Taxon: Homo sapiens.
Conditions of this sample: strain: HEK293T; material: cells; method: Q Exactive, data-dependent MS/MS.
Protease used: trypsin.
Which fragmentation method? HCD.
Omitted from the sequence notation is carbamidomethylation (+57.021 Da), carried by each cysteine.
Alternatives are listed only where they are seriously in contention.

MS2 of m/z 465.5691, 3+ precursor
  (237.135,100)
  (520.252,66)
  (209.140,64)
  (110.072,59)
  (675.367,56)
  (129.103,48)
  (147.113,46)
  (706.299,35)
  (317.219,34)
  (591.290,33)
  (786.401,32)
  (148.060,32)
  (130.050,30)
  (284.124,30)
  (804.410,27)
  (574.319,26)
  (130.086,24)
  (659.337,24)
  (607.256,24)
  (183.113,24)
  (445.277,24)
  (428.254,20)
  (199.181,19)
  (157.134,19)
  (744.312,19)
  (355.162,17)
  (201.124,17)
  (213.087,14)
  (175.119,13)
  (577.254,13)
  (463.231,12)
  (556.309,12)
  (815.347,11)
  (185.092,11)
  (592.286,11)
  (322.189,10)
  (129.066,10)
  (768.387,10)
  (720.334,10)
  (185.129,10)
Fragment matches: {"y1+": 147.113, "y3+": 317.219, "y4+": 445.277, "y5+": 574.319, "y6+": 675.367, "y7+": 804.410, "b2+": 237.135, "b4+": 463.231, "b5+": 520.252, "b6+": 591.290, "b7+": 720.334, "y1-H2O+": 129.103, "y1-NH3+": 130.086, "y4-NH3+": 428.254, "y5-H2O+": 556.309, "y7-H2O+": 786.401, "a2+": 209.140, "int GA": 129.066, "int PEG": 284.124, "int PEGA": 355.162, "H immonium": 110.072}
Assignment: HVPEGAETEQGLK
Probability correct: 99%
Chemical formula: C59H95N17O22
Theoretical neutral mass: 1393.6838 Da
Protein match: Centrosomal protein of 290 kDa (CEP290, O15078)
Observed mass: 1393.685 Da
Residues the ladder does not order: H1-V2, P3-E4, G11-L12